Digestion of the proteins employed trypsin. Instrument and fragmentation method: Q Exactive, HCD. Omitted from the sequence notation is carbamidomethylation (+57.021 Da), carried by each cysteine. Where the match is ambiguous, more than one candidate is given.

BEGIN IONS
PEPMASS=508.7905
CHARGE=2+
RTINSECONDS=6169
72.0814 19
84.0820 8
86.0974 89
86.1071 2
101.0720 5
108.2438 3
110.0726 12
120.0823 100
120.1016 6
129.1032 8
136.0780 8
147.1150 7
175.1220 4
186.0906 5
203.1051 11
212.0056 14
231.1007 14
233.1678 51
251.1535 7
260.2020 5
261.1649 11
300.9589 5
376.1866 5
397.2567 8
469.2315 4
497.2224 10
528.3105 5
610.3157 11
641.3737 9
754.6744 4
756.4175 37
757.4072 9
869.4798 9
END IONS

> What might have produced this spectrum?
  FLDLMHLK, 98%

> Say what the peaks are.
147.1150: y1
260.2020: y2
397.2567: y3
528.3105: y4
641.3737: y5
756.4175: y6
869.4798: y7
261.1649: b2
376.1866: b3
129.1032: y1-H2O
233.1678: a2
251.1535: HL internal
497.2224: DLMH internal
84.0820: imm(K-NH3)
86.0974: imm(L/I)
110.0726: imm(H)
120.0823: imm(F)

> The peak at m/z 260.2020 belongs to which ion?
That's y2 at m/z 260.2020, in other words the last 2 residues (LK), charge 1+.

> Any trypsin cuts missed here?
There are none.

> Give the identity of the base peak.
The signal at m/z 120.0823 corresponds to imm(F), namely the immonium ion of phenylalanine.